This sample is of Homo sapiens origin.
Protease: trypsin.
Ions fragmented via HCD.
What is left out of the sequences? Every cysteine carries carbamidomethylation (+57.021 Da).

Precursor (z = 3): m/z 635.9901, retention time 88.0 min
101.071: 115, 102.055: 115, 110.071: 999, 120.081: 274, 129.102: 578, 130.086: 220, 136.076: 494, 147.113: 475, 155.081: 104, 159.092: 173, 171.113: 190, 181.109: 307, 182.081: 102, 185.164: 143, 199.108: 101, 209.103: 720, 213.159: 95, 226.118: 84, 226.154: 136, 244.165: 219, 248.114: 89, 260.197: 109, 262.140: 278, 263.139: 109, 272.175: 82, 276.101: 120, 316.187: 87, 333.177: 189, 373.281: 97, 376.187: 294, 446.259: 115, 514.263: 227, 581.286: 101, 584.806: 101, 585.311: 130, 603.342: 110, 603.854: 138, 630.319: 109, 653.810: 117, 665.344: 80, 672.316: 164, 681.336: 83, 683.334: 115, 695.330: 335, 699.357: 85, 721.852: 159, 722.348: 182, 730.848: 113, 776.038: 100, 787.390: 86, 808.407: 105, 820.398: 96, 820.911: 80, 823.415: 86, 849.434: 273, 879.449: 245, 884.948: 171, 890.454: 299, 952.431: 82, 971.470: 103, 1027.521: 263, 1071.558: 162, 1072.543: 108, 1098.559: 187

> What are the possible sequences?
HAGPFANIAHGNSSVLADK
Probability: 0.99

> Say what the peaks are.
ion	m/z
imm(H)	110.071
imm(F)	120.081
y1-H2O+	129.102
y1-NH3+	130.086
y1+	147.113
internal GP	155.081
a2+	181.109
internal VL-CO	185.164
b2+	209.103
internal VL	213.159
internal AGP	226.118
b3-H2O+	248.114
y2+	262.140
y3+	333.177
y4+	446.259
y10++	514.263
b6+	581.286
precursor-NH3+++	630.319
b14-H2O++	672.316
b7+	695.330
b15-H2O++	721.852
b15-NH3++	722.348
b15++	730.848
b16++	787.390
b8+	808.407
y16++	820.911
y17++	849.434
b9+	879.449
y18++	884.948
y9+	890.454
y10+	1027.521
y11+	1098.559

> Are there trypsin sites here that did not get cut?
None present.